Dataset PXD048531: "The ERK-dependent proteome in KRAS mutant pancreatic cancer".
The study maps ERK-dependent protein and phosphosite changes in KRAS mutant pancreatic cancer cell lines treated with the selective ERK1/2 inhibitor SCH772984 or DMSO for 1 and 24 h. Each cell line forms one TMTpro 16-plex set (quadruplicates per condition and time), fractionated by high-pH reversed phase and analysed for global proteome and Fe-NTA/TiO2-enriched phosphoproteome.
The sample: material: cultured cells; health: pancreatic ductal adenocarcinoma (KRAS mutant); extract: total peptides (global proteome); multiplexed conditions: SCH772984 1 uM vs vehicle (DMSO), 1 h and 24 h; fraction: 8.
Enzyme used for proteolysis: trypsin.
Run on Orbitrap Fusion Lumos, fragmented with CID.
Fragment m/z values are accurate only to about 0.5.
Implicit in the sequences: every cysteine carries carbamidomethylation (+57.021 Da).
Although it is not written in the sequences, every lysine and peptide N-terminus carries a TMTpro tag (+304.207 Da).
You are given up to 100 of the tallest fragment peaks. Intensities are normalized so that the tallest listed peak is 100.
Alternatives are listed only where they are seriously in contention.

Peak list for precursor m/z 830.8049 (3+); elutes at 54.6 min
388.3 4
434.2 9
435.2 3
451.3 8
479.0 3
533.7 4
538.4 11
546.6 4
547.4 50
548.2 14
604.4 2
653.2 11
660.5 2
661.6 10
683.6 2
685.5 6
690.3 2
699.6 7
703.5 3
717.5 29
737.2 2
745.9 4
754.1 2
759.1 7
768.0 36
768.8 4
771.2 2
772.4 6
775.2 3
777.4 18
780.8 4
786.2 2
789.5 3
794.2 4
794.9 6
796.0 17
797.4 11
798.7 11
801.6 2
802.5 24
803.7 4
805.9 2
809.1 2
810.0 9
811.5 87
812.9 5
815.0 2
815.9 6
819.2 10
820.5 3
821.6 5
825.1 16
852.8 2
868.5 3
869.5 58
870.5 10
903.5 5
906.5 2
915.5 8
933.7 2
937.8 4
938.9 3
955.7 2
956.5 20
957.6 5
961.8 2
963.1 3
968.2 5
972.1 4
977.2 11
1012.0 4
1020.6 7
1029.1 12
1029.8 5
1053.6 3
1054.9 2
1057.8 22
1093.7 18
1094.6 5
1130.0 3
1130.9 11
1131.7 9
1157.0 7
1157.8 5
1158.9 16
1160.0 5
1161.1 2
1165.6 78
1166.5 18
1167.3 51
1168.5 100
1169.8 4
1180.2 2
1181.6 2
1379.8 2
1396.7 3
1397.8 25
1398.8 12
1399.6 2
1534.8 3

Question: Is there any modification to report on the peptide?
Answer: No modifications to list.

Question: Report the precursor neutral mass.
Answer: Take the m/z, subtract 1.00728, multiply what remains by 3, and you get 2489.393 Da.

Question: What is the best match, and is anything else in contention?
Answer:
- ENIKPNETSPSFSK 0.99

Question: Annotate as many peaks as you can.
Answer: y1 = 451.3; y2 = 538.4; y3 = 685.5; y4 = 772.4; y5 = 869.5; y6 = 956.5; y10 = 1397.8; y11++ = 915.5; y12++ = 972.1; y13++ = 1029.1; b1 = 434.2; b4 = 1093.7; b4++ = 547.4; b6++ = 653.2; b7++ = 717.5; b8 = 1534.8; b8++ = 768.0; b9++ = 811.5; b11++ = 903.5; b12++ = 977.2; b9-H2O++ = 802.5; precursor-H2O+++ = 825.1; y5 13C = 870.5; y6 13C = 957.6; b4 13C = 1094.6; y10 13C = 1398.8

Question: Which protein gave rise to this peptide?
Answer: Ataxin-2 (ATXN2, Q99700), residues 764 to 777.

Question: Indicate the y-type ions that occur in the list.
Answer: y1, y2, y3, y4, y5, y6, y10, y11, y12 and y13.

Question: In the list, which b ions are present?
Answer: b1, b4, b6, b7, b8, b9, b11 and b12.